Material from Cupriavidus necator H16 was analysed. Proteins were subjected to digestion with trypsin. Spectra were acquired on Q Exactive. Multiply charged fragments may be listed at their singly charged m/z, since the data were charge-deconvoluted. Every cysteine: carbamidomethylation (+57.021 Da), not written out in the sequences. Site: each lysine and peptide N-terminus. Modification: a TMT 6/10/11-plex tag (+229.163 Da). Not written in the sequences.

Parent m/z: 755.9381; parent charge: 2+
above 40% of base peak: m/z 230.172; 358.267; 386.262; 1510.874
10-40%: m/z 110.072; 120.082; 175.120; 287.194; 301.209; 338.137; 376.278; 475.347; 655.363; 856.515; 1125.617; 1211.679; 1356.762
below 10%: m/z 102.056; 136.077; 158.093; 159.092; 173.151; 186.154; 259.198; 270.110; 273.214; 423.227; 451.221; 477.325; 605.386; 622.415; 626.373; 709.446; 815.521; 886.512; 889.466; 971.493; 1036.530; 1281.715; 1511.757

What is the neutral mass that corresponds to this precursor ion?
Computed: 1509.862 Da. Method: (m/z − 1.00728) × 2.

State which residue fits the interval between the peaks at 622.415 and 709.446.
Between the peaks lies a gap of 87.031, matching serine (S), for which the residue mass is 87.032.

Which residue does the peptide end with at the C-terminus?
Lysine, symbol K.

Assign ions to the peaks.
ion	m/z
immonium F	120.082
whole tag	230.172
a1	259.198
PGD internal	270.110
b1	287.194
a2	358.267
y1	376.278
b2	386.262
y2	475.347
y3-NH3	605.386
y3	622.415
b5	655.363
y4	709.446
y5	856.515
b7	889.466
b8	1036.530
y8	1125.617
precursor	1510.874

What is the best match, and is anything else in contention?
{"GVPGDFSFVK": 0.99}

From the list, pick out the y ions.
y1, y2, y3, y4, y5 and y8.